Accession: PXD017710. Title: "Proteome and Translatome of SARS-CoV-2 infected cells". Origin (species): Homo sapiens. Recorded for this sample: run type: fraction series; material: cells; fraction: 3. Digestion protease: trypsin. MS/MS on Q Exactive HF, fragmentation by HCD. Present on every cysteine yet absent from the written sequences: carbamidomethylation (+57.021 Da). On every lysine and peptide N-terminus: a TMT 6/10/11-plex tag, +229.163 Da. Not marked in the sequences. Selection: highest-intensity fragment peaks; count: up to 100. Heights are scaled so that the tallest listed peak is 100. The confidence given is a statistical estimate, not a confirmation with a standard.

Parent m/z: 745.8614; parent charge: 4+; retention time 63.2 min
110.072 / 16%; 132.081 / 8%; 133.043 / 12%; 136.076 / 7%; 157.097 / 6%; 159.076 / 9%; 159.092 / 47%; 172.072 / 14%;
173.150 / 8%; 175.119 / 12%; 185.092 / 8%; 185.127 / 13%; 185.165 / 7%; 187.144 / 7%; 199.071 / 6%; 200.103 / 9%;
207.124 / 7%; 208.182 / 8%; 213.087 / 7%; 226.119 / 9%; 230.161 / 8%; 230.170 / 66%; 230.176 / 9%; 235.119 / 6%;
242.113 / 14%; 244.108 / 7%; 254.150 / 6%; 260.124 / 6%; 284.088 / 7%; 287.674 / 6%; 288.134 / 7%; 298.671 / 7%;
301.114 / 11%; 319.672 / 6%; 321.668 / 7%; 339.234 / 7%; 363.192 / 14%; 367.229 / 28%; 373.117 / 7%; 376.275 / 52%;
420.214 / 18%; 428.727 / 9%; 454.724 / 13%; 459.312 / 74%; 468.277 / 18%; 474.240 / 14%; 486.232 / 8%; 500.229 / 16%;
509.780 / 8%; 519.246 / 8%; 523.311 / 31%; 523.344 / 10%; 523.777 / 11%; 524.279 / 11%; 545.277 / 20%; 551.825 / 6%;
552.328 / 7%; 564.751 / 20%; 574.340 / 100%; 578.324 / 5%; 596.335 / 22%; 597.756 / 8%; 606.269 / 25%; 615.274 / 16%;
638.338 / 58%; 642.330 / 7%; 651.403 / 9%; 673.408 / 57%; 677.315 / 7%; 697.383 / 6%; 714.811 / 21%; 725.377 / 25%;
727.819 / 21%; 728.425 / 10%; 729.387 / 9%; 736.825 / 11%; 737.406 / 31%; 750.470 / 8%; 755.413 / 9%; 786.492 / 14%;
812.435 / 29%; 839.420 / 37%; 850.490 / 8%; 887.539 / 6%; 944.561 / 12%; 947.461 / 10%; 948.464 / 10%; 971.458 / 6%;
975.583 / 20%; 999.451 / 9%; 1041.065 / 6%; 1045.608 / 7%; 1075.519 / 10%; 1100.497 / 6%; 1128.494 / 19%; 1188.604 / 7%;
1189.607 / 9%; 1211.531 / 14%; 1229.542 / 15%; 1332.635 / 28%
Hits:
* HTQENCETWGVNGETGTLVDM[Oxidation]K [0.99]
Modifications: oxidation on M21; Calculated monoisotopic mass: 2979.4108 Da; Precursor error: +1.9 ppm; Bonds covered: 14 of 21; Protein match: T-complex protein 1 subunit gamma (CCT3, P49368); Residues: 470-491; Order taken from the database: W9-G10, V11-T17
Matched peaks: 110.072 = immonium H | 133.043 = immonium C(cam) | 159.092 = immonium W | 230.170 = tag ion | 242.113 = int(TGT-H2O) | 260.124 = int(TGT) | 287.674 = y(3)-CH4SO++ | 298.671 = b(3)++ | 301.114 = int(NGE) | 319.672 = y(3)++ | 339.234 = a(1) | 363.192 = b(4)++ | 367.229 = b(1) | 376.275 = y(1) | 420.214 = b(5)++ | 459.312 = y(2)-CH4SO | 468.277 = b(2) | 500.229 = b(6)++ | 523.311 = y(2) | 564.751 = b(7)++ | 574.340 = y(3)-CH4SO | 578.324 = b(3)-H2O | 596.335 = b(3) | 606.269 = b(8)-H2O++ | 615.274 = b(8)++ | 638.338 = y(3) | 673.408 = y(4)-CH4SO | 697.383 = a(4) | 725.377 = b(4) | 727.819 = b(10)-H2O++ | 736.825 = b(10)++ | 737.406 = y(4) | 786.492 = y(5)-CH4SO | 839.420 = b(5) | 850.490 = y(5) | 887.539 = y(6)-CH4SO | 944.561 = y(7)-CH4SO | 971.458 = a(6) | 999.451 = b(6) | 1045.608 = y(8)-CH4SO | 1100.497 = a(7) | 1128.494 = b(7) | 1211.531 = b(8)-H2O | 1229.542 = b(8)